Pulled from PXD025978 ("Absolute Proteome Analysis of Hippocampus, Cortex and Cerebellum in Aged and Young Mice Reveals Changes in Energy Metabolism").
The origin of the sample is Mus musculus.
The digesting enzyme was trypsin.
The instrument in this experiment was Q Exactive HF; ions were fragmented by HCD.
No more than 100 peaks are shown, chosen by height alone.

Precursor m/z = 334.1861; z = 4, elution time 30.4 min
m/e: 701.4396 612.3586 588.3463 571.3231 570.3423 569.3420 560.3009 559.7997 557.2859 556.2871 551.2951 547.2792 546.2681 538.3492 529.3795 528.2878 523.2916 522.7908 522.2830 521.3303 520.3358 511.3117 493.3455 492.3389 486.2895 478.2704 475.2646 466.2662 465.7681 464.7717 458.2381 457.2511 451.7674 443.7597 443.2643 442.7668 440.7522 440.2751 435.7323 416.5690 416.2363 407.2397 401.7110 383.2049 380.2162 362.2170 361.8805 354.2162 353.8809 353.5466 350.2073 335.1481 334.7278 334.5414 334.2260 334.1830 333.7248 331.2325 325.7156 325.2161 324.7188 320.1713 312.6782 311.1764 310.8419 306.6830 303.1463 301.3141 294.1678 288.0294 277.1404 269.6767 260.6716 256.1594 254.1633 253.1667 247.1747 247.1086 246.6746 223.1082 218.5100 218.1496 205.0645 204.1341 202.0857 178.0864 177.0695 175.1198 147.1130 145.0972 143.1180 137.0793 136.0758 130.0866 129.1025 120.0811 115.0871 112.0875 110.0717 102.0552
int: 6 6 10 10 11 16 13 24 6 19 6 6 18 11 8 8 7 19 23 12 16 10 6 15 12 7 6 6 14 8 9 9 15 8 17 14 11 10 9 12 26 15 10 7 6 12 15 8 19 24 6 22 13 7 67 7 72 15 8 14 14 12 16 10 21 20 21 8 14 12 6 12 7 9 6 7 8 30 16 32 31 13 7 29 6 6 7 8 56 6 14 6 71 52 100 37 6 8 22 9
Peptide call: SYRPELIRDGK
Conf.: 0.99
Other contenders: none in contention
Monoisotopic mass: 1332.7150 Da | Precursor mass error: +0.2 ppm | Explained intensity: 31% | Bond coverage: 7 of 10 | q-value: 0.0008 | Source protein: D-aminoacyl-tRNA deacylase 1 (Dtd1, Q9DD18) | Protein's organism: Mus musculus | Order taken from the database: R3-E5, R8-D9
Annotation:
* 129.1025 = y1-H2O
* 136.0758 = imm. Y
* 147.1130 = y1
* 130.0866 = y1-NH3
* 223.1082 = a2
* 204.1341 = y2
* 416.2363 = y10^3
* 546.2681 = int. YRPE
* 361.8805 = y9^3
* 416.5690 = y10^3 13C
* 362.2170 = y9^3 13C
* 588.3463 = y5
* 571.3231 = y5-NH3
* 457.2511 = y4-H2O
* 102.0552 = imm. E
* 458.2381 = y4-NH3
* 112.0875 = imm. R-NH3
* 383.2049 = int. RPE
* 137.0793 = imm. Y 13C
* 475.2646 = y4
* 701.4396 = y6